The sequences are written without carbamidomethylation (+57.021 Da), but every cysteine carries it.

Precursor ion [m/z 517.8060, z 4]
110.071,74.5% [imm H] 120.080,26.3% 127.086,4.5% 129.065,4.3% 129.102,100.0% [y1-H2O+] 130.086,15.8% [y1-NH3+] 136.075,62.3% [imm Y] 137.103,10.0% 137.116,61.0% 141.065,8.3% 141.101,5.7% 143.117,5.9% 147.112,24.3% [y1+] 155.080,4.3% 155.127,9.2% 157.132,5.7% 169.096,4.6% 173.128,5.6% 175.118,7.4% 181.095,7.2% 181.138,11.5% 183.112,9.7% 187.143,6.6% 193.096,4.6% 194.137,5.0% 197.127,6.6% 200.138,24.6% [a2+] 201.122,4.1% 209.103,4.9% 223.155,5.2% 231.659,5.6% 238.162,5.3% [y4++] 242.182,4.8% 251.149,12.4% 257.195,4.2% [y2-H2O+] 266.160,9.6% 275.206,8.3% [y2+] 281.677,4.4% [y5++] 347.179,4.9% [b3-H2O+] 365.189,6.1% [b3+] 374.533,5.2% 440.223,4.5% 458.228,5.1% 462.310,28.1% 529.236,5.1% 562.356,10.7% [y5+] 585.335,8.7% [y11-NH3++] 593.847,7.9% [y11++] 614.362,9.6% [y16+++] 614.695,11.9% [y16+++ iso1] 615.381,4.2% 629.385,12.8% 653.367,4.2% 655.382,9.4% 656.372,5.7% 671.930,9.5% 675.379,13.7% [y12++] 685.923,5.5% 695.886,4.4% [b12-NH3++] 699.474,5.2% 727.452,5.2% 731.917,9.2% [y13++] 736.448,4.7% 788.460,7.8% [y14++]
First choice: NLHKLLYNRPGTVSSLKK
Estimated confidence: confident
Formula: C93H158N28O25
Error: -0.2 ppm
Source protein: Protein DEK (DEK, P35659)
Position in protein: 108-125
Neutral mass: 2067.195 Da

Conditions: Sampled organism(s): Homo sapiens. Conditions of this sample: material: primary proximal tubular epithelial cells; method: SILAC spike-in (heavy reference), Q Exactive. MS/MS fragmentation: HCD.